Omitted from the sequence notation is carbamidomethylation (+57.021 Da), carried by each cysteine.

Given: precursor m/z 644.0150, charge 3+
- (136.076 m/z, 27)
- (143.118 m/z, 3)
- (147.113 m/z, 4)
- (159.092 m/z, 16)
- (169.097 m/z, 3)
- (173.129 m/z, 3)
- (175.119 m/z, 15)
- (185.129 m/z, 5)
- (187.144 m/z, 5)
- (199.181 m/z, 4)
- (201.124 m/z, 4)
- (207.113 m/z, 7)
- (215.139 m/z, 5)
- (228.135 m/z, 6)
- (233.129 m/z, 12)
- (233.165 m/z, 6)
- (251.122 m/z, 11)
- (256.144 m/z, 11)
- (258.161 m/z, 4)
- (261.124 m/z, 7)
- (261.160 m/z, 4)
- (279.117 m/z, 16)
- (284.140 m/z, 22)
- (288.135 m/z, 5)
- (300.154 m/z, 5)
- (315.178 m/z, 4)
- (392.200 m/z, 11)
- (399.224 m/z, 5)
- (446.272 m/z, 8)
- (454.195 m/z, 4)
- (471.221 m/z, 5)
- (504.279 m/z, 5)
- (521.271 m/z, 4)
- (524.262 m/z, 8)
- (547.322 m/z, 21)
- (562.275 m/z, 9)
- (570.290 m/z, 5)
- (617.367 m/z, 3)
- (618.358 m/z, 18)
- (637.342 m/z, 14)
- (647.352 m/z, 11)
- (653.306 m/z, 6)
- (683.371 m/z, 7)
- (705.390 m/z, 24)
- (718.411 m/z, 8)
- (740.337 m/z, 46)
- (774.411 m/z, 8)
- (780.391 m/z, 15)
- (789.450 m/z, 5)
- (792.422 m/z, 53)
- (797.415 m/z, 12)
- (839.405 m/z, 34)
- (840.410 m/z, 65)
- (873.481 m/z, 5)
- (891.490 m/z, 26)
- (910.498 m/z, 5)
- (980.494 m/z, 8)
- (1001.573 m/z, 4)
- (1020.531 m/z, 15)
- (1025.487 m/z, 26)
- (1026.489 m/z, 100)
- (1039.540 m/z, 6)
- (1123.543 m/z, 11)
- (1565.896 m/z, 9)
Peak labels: 175.119 -> y1, 446.272 -> y4, 547.322 -> y5, 618.358 -> y6, 705.390 -> y7, 792.422 -> y8, 891.490 -> y9, 1020.531 -> y10, 228.135 -> b3, 471.221 -> b5, 570.290 -> b6, 683.371 -> b7, 797.415 -> b8, 910.498 -> b9, 1039.540 -> b10, 774.411 -> y8-H2O, 873.481 -> y9-H2O, 454.195 -> b5-NH3, 780.391 -> b8-NH3
Interpretation: VGANEVLNIEVSSATSLAR [secure]
Modifications: none
Formula: C81H140N24O30
Matched intensity: 30%
Cleavages seen: 13 of 18
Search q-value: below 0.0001
Residues the ladder does not order: V1-A3, N4-E5, S16-A18
Likely co-fragmented peptide: YPWVSEWYR [z=2] - 261.124 -> b2, 524.262 -> y3, 653.306 -> y4, 740.337 -> y5, 839.405 -> y6, 1025.487 -> y7

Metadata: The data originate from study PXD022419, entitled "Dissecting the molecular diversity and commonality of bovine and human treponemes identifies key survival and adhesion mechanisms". Conditions of this sample: organism: Treponema phagedenis; material: cell pellet. Peptides were produced with trypsin as the protease. Acquisition was done on Q Exactive.